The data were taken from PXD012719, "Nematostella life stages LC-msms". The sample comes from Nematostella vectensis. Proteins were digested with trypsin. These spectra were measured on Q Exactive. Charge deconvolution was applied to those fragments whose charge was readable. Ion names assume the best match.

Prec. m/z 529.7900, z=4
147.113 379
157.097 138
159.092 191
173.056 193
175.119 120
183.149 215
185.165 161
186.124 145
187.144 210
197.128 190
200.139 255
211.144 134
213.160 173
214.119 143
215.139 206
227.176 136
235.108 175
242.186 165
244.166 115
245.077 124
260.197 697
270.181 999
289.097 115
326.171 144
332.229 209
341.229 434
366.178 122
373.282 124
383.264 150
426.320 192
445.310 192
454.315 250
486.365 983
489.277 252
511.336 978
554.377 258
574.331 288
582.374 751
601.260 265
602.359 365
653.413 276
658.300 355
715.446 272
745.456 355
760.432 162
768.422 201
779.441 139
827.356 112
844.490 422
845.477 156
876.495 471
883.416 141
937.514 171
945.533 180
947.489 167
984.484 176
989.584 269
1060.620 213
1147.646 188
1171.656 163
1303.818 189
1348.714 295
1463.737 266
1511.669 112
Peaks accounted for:
mz,ion
147.113,y1
332.229,y3
445.310,y4
745.456,y7
876.495,y8
989.584,y9
1060.620,y10
1348.714,y12
1463.737,y13
341.229,b3
454.315,b4
511.336,b5
582.374,b6
653.413,b7
768.422,b8
1171.656,y11-NH3
426.320,a4
554.377,a6
270.181,VIG internal
Best match: RLAIGAADC(cam)QALMSNVIGKK - 99%
PTMs: carbamidomethylation on C9 | Error: +0.8 ppm | Explained intensity: 43% | Protein match: Alpha-mannosidase (NEMVEDRAFT_v1g244860, A7SFA1) | Residues: 434-453 | Organism: Nematostella vectensis | Precursor neutral mass: 2115.131 Da | Residues whose order the peaks leave open: R1-A3, C9-Q10, S14-V16, G18-K19